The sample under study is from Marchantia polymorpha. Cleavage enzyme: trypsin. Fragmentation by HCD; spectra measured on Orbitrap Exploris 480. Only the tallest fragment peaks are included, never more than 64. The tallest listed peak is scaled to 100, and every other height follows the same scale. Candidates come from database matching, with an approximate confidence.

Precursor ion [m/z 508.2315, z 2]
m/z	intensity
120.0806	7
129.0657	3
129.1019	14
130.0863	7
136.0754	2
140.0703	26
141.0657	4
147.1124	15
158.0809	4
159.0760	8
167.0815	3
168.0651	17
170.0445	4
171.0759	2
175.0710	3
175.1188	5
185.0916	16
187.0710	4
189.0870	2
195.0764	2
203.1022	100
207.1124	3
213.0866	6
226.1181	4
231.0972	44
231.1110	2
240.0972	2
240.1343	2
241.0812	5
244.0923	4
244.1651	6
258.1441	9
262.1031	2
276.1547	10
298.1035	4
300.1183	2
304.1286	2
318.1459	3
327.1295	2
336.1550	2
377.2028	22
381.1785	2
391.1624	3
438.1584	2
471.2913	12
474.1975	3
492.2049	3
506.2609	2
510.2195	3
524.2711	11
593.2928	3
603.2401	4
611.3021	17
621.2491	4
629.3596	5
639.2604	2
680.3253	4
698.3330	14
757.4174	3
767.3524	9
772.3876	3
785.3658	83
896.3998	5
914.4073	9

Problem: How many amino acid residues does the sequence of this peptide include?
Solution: The peptide has 9 residues.

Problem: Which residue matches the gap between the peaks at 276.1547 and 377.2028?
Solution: Observed difference: 101.0481. Matching residue: threonine (T). Residue mass: 101.0477.

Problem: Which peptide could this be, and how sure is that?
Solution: TESSSFTEK
Confidence: 99%

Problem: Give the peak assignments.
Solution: a2 = 203.10; y7 = 785.37; b2 = 231.10; y3 = 377.20; y5 = 611.30; y1 = 147.11; y1-H2O = 129.10; y6 = 698.33; y4 = 524.27; y2 = 276.15; y8 = 914.41; y7-H2O = 767.35; y2-H2O = 258.14; y1-NH3 = 130.09; F immonium = 120.08; b2-H2O = 213.09; y8-H2O = 896.40; int. SSS-H2O = 244.09; y6-H2O = 680.33; b6-H2O = 621.25; int. SFT-H2O = 318.15; y5-H2O = 593.29; int. SS = 175.07; b3-H2O = 300.12; y4-H2O = 506.26; int. SFT = 336.16; b6 = 639.26; int. SSS = 262.10

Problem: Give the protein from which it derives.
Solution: non-specific serine/threonine protein kinase (Mp_3g15720, A0AAF6B169), residues 793 to 801 (not unique: other genes encoding it, 1).

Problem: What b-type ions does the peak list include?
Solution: b2 and b6.

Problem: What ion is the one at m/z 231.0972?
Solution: The peak at m/z 231.0972 is assigned to b2, which represents the first 2 residues (TE), charge 1+.

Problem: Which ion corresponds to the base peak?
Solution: It is a2 at m/z 203.1022: the first 2 residues (TE), charge 1+, minus CO.